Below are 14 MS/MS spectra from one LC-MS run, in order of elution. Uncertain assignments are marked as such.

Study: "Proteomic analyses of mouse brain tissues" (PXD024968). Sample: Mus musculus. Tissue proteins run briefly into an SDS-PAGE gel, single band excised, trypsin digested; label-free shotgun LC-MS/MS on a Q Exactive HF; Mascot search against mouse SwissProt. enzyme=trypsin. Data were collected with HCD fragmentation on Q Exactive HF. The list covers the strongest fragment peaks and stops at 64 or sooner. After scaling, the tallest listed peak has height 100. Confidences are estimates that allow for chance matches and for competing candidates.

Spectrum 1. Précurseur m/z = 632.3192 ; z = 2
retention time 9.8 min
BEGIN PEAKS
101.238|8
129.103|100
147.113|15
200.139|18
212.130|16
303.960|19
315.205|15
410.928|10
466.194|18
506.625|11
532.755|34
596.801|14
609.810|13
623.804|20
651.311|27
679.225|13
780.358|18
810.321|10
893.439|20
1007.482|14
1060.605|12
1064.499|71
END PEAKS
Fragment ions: 466.194: y3, 651.311: y4, 780.358: y5, 893.439: y6, 1007.482: y7, 1064.499: y8, 532.755: y8++, 596.801: y9++, 200.139: b2, 623.804: parent-NH3++
Best match: AKGNLEK[+57.0215]MC[+57.0215]R
Conf.: likely

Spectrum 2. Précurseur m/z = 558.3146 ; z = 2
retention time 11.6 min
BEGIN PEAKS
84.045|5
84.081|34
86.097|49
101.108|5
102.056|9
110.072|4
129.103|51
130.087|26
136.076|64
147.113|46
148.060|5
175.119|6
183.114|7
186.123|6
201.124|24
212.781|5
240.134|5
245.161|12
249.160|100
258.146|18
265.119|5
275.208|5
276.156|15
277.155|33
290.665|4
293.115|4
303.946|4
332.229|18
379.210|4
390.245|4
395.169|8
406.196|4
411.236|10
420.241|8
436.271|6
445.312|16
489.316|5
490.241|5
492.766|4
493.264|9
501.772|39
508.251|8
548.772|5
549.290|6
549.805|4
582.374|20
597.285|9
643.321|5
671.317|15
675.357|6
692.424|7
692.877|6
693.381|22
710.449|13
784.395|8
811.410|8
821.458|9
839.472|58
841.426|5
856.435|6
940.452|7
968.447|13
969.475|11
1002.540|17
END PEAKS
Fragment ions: 147.113: y1, 275.208: y2, 839.472: y7, 420.241: y7++, 1002.540: y8, 501.772: y8++, 277.155: b2, 390.245: b3, 841.426: b7, 129.103: y1-H2O, 130.087: y1-NH3, 821.458: y7-H2O, 411.236: y7-H2O++, 492.766: y8-H2O++, 493.264: y8-NH3++, 249.160: a2, 549.805: parent-NH3++, 84.081: Imm-K-NH3, 86.097: Imm-L/I, 101.108: Imm-K, 136.076: Imm-Y
Best match: IYIDRSAKK plus a sodium ion in place of a proton (+21.982 Da), site not determined
Conf.: very likely

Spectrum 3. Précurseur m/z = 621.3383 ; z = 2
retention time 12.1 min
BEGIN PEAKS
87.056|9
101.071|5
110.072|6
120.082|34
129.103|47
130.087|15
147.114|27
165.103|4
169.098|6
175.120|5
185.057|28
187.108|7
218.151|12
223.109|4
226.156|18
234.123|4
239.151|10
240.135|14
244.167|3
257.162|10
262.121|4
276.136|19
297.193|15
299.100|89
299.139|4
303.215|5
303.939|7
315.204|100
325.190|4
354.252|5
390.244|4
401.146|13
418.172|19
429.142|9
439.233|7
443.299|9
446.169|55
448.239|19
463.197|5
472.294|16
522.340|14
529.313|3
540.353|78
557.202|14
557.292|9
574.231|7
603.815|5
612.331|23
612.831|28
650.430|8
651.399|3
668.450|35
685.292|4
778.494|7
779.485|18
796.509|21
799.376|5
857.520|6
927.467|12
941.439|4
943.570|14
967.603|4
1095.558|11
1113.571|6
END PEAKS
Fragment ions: 147.114: y1, 218.151: y2, 315.204: y3, 443.299: y4, 540.353: y5, 668.450: y6, 796.509: y7, 943.570: y8, 472.294: y8++, 529.313: y9++, 185.057: b2, 299.100: b3, 446.169: b4, 574.231: b5, 799.376: b7, 927.467: b8, 1095.558: b10, 129.103: y1-H2O, 130.087: y1-NH3, 297.193: y3-H2O, 779.485: y7-NH3, 390.244: y7-NH3++, 429.142: b4-NH3, 557.202: b5-NH3, 685.292: b6-NH3, 418.172: a4, 612.331: parent-H2O++, 612.831: parent-NH3++, 169.098: PA internal, 226.156: KP internal, 234.123: NF-CO internal, 257.162: QK internal, 262.121: NF internal, 276.136: FQ internal, 354.252: KPK internal, 87.056: Imm-N, 101.071: Imm-Q, 120.082: Imm-F
Best match: SN[-17.0265]NFQKPKPAK
Conf.: likely

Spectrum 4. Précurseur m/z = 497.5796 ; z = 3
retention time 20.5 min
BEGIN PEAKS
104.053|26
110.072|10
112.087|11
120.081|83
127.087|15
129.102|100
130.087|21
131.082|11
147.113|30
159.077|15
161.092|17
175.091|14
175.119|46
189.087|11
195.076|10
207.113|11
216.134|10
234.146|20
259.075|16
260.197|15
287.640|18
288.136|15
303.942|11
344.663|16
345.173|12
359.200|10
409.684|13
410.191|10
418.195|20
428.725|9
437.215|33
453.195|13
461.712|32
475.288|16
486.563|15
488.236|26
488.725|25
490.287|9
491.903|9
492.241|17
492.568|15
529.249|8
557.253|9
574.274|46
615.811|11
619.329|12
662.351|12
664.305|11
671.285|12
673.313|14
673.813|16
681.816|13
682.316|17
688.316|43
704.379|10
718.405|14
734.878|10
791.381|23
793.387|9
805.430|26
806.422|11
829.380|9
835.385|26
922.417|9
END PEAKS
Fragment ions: none made
Best match: none found

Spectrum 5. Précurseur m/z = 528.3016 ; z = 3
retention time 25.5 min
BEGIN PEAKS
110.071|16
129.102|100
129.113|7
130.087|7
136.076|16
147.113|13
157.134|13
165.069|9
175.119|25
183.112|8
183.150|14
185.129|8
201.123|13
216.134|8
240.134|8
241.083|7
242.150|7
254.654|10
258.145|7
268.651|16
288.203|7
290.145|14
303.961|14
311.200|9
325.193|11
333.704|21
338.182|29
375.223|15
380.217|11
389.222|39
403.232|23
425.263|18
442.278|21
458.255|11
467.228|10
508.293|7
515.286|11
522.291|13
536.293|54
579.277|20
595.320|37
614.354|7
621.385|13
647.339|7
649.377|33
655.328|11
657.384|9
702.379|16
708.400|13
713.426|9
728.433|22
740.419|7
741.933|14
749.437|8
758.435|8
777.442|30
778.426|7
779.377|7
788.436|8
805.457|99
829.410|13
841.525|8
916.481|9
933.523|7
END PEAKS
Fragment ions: 175.119: y1, 338.182: y2, 467.228: y3, 595.320: y4, 708.400: y5, 805.457: y6, 403.232: y6++, 933.523: y7, 536.293: b4, 268.651: b4++, 649.377: b5, 325.193: b5++, 777.442: b6, 389.222: b6++, 788.436: y6-NH3, 916.481: y7-NH3, 458.255: y7-H2O++, 515.286: y8-NH3++, 380.217: b6-H2O++, 621.385: a5, 749.437: a6, 522.291: parent-NH3+++, 240.134: KE-H2O internal, 242.150: LQ internal, 258.145: KE internal, 110.071: Imm-H, 129.113: Imm-R, 136.076: Imm-Y
Best match: ERLHLQPIKEYR at M+1
Conf.: near certain

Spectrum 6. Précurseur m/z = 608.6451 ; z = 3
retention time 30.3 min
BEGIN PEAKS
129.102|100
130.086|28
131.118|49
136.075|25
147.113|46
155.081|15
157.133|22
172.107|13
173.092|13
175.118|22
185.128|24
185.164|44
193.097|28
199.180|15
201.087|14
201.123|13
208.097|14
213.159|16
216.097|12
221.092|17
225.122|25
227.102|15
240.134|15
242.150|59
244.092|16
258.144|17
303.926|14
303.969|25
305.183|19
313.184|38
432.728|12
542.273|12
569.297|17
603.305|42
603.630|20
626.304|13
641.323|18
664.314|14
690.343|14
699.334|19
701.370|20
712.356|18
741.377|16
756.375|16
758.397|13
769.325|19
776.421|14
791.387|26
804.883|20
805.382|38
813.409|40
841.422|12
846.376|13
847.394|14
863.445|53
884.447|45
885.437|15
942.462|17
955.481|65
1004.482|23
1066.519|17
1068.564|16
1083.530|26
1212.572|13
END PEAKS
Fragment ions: 147.113: y1, 641.323: y5, 712.356: y6, 813.409: y7, 884.447: y8, 955.481: y9, 1083.530: y10, 542.273: y10++, 1212.572: y11, 699.334: y13++, 791.387: y15++, 242.150: b2, 313.184: b3, 129.102: y1-H2O, 130.086: y1-NH3, 258.144: y2-H2O, 1066.519: y10-NH3, 225.122: b2-NH3
Best match: LQALANEQAATAHEVEK at M+1
Conf.: toss-up
Could also be: LQALAN[+0.9840]EQAATAHEVEK (long shot)
Either deamidation, or the instrument picked a heavier isotope.

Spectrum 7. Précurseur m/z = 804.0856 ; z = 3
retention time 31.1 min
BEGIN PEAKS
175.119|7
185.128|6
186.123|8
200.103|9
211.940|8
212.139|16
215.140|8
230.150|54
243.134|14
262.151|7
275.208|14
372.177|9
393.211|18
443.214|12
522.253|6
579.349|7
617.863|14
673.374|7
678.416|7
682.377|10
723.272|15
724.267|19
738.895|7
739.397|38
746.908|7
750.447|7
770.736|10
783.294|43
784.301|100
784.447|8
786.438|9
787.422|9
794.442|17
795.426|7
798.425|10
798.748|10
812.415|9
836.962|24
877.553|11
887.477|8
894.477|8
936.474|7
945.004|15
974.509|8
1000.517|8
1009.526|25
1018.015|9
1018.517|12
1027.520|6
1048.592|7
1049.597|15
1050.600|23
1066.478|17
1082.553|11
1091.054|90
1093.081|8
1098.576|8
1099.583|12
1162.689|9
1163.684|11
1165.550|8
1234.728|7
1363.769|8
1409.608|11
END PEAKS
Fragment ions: 175.119: y1, 230.150: b2, 1163.684: b10, 1018.517: b17++, 1082.553: b18++, 212.139: b2-H2O, 1009.526: b17-H2O++
Best match: KTLQASLHQRDLDC[+57.0215]QQLQAR at M+1
Conf.: long shot

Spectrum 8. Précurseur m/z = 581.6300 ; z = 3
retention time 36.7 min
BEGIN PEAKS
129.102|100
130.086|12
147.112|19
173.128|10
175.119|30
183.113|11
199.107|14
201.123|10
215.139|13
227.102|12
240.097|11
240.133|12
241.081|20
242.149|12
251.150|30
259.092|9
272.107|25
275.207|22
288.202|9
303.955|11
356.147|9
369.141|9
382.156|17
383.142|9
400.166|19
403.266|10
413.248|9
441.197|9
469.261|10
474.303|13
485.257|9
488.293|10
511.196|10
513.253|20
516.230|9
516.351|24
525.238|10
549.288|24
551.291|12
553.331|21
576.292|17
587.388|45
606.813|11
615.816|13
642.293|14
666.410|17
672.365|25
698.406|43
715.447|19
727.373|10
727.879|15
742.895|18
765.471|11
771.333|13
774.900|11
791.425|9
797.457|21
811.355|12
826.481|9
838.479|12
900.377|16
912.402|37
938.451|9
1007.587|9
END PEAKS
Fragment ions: 147.112: y1, 275.207: y2, 403.266: y3, 516.351: y4, 587.388: y5, 715.447: y6, 615.816: y10++, 672.365: y11++, 727.879: y12++, 400.166: b3, 513.253: b4, 642.293: b5, 771.333: b6, 900.377: b7, 129.102: y1-H2O, 130.086: y1-NH3, 826.481: y7-NH3, 606.813: y10-H2O++, 272.107: b2-NH3, 382.156: b3-H2O, 383.142: b3-NH3, 485.257: a4
Best match: C[+57.0215]KQ[-17.0265]LEEEQQALQKK
Conf.: likely

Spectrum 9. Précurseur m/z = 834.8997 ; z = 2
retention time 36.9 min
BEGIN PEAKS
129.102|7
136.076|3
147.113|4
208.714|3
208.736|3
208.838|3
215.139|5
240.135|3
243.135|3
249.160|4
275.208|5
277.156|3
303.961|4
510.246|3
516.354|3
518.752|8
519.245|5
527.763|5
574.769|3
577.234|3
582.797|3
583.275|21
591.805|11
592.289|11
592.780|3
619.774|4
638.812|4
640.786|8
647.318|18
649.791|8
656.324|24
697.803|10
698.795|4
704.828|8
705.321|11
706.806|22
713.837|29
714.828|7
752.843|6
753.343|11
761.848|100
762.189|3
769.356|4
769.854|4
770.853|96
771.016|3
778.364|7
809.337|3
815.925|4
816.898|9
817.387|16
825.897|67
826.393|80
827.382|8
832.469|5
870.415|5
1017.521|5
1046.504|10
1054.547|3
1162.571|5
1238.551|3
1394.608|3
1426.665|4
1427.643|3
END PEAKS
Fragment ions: none made
Best match: not identified

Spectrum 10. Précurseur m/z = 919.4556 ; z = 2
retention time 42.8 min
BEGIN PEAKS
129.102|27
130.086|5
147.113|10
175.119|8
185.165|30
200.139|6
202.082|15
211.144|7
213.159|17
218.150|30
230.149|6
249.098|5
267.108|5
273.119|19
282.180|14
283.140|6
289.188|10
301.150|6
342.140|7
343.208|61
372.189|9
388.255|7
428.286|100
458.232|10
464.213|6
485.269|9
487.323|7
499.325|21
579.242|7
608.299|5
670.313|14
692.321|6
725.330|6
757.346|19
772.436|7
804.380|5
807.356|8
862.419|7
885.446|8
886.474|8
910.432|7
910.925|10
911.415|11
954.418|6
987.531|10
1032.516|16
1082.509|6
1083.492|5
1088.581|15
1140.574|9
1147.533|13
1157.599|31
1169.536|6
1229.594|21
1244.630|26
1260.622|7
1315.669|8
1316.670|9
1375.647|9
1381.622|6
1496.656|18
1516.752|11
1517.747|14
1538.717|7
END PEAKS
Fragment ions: 147.113: y1, 218.150: y2, 289.188: y3, 388.255: y4, 487.323: y5, 1229.594: y11, 804.380: y14++, 230.149: b2, 608.299: b5, 725.330: b12++, 129.102: y1-H2O, 130.086: y1-NH3, 200.139: y2-H2O, 910.432: parent-NH3++, 910.925: parent-NH3++ 13C
Best match: TKYNTPHDMFDVVAAK at M+1
Conf.: very likely

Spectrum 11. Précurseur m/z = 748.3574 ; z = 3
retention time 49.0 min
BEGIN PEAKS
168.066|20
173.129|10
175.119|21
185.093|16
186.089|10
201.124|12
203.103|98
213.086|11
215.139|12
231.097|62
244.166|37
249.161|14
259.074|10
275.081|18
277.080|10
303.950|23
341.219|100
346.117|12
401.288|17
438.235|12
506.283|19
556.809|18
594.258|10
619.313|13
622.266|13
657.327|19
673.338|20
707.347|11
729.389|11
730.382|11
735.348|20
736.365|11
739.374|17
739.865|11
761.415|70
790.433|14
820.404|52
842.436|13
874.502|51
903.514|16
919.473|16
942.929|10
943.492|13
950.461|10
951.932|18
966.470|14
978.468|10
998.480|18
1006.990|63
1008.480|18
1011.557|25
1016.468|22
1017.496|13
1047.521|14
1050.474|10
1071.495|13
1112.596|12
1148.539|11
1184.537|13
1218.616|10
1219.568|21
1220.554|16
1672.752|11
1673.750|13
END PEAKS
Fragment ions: 244.166: y2, 341.219: y3, 673.338: y6, 820.404: y7, 919.473: y8, 1047.521: y9, 1184.537: y10, 978.468: y18++, 1006.990: y19++, 231.097: b2, 951.932: b18++, 438.235: y4-NH3, 998.480: y19-NH3++, 213.086: b2-H2O, 942.929: b18-H2O++, 203.103: a2, 173.129: TV-CO internal, 186.089: GGA internal, 201.124: TV internal
Best match: TEGGATVTVKDDQVFSMNPPK + a sodium ion in place of a proton (+21.982 Da) (site open)
Conf.: very likely

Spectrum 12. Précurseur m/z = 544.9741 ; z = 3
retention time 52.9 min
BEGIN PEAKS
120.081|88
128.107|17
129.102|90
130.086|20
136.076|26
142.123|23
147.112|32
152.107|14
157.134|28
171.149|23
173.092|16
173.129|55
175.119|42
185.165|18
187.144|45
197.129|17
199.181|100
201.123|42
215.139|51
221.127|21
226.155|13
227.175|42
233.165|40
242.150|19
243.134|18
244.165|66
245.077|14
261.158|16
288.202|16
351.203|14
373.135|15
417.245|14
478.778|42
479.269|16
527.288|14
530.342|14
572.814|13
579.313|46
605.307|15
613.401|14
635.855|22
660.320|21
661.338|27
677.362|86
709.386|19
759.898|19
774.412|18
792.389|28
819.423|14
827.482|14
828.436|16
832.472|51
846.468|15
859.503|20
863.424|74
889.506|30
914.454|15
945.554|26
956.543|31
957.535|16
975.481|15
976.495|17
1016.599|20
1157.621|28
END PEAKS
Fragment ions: 147.112: y1, 244.165: y2, 613.401: y5, 956.543: y8, 478.778: y8++, 1157.621: y10, 579.313: y10++, 635.855: y11++, 709.386: y12++, 215.139: b2, 129.102: y1-H2O, 130.086: y1-NH3, 226.155: y2-H2O, 242.150: y4-NH3++, 527.288: y9-NH3++, 197.129: b2-H2O, 187.144: a2, 120.081: Imm-F
Best match: LTFLSNEDVLKQPK at M+1
Conf.: near certain

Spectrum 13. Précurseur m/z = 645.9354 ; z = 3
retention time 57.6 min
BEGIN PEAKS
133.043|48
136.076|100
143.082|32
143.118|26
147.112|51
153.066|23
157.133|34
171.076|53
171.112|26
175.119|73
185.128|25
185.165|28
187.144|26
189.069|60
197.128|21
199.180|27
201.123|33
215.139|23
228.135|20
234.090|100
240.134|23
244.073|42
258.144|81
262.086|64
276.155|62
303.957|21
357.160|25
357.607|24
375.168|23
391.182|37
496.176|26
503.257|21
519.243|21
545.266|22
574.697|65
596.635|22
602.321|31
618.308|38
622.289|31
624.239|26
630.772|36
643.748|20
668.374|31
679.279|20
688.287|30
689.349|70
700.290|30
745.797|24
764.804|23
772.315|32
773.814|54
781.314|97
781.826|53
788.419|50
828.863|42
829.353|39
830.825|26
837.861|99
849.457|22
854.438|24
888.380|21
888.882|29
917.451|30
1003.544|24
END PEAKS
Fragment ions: 147.112: y1, 276.155: y2, 391.182: y3, 519.243: y4, 618.308: y5, 689.349: y6, 788.419: y7, 917.451: y8, 688.287: y12++, 745.797: y13++, 781.314: y14++, 837.861: y15++, 888.380: y16++, 262.086: b2, 375.168: b3, 258.144: y2-H2O, 679.279: y12-H2O++, 772.315: y14-H2O++, 828.863: y15-H2O++, 829.353: y15-NH3++, 244.073: b2-H2O, 357.160: b3-H2O, 133.043: a1, 234.090: a2, 143.082: AA internal, 143.118: VA-CO internal, 157.133: LA-CO internal, 171.112: VA internal, 185.128: LA internal, 187.144: TL-CO internal, 197.128: TL-H2O internal, 215.139: TL internal, 228.135: VQ internal, 136.076: Imm-Y, 888.882: y16++ 13C
Best match: C[+57.0215]TLADDAAYEVAVQDEK, carrying a calcium ion in place of two protons (+37.947 Da) at an undetermined site
Conf.: very likely

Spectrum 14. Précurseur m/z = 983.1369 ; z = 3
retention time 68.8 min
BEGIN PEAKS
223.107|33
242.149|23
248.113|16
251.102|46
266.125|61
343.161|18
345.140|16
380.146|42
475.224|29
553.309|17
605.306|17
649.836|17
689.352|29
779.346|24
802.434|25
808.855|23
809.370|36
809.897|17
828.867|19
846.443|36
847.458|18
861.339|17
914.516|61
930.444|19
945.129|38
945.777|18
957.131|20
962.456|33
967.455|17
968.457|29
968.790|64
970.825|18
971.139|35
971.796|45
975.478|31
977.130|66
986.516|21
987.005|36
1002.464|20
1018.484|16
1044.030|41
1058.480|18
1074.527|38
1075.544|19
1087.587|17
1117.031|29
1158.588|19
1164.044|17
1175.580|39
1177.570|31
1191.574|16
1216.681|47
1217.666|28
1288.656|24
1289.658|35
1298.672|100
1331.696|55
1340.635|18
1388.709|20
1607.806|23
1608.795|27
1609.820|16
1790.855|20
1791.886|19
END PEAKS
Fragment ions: 605.306: y5, 846.443: y7, 1331.696: y11, 986.516: y17++, 1044.030: y18++, 345.140: b3, 808.855: b14++, 977.130: parent-H2O+++
Best match: DTQLHLDDALRGQDDLKEQLAMVER plus a potassium ion in place of a proton (+37.956 Da), site not determined
Conf.: toss-up